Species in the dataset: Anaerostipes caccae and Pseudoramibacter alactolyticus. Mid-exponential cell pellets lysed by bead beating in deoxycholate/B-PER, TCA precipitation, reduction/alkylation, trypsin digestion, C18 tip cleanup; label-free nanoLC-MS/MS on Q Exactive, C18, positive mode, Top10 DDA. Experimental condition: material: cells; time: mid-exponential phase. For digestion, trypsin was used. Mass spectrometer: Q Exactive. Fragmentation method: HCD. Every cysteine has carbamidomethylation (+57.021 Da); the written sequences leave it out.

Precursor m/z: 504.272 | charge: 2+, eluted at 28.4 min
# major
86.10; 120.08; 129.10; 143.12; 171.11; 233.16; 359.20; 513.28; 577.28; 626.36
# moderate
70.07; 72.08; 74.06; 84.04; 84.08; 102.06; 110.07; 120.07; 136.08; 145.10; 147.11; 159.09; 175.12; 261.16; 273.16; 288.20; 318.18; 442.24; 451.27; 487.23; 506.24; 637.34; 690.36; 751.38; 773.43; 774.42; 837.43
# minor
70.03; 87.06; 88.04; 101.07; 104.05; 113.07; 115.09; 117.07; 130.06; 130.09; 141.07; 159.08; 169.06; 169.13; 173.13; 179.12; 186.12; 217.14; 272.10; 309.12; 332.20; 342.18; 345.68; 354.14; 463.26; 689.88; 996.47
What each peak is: y(1) +R (175.12), y(3) +PS (359.20), y(4) +M[+15.9949] (506.24), y(5) +A (577.28), y(6) +I (690.36), y(6)++ (345.68), y(7) +F (837.43), b(2) +GL (171.11), b(3) +F (318.18), y(3)-NH3 (342.18), y(4)-CH4SO (442.24), y(5)-CH4SO (513.28), y(6)-CH4SO (626.36), y(7)-CH4SO (773.43), a(2) (143.12), int. LF-CO (233.16), int. LF (261.16), int. FIA (332.20), imm(P) (70.07), imm(L/I) (86.10), imm(M) (104.05), imm(F) (120.08)
Plausible peptides:
#1 GLFIAM[+15.9949]PSR 0.99
Modified residues: oxidation on M6; Share of listed intensity explained: 68%; Bonds covered: 6 of 8; Neutral mass: 1006.529 Da; Order taken from the database: G1-L2, P7-S8